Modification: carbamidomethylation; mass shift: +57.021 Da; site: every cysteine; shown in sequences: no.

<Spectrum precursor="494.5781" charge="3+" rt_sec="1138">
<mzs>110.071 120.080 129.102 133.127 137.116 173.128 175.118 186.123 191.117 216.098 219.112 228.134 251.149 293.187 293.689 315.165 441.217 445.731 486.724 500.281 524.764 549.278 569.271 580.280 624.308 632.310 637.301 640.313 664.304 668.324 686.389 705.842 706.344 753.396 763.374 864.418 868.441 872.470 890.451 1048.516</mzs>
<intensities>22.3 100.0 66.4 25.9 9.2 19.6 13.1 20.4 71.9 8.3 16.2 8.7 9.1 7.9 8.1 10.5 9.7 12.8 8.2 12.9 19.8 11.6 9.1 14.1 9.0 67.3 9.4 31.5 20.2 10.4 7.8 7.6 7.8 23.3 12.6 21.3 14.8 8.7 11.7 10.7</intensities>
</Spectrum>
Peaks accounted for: immonium F at 120.080, a2 at 191.117, y11^2+ at 632.310, y5 at 640.313, y6 at 753.396, immonium H at 110.071, y9^2+ at 524.764, b2 at 219.112, y10-NH3^2+ at 580.280, y1 at 175.118, y7^2+ at 445.731, y7 at 890.451, y9 at 1048.516, y3 at 441.217, y4 at 569.271, int. HL at 251.149, int. SQ at 216.098, y12^2+ isotope at 706.344, y12^2+ at 705.842
Putative peptide: AFSQSAHLAQHER (prob. 80%); AFSQSAHLAQHQ[Deamidated]R (prob. 10%)
Another sequence also explains some of the peaks.

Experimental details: The biological source of the sample is Homo sapiens. Experimental condition: extract: whole proteome; method: triplex SILAC (light/medium/heavy), basic reversed-phase fractionation, Q Exactive; silac mix: light lenalidomide 1 uM, medium lenalidomide 10 uM, heavy DMSO; fraction: 19. The proteins underwent trypsin digestion. Method used for fragmentation: HCD.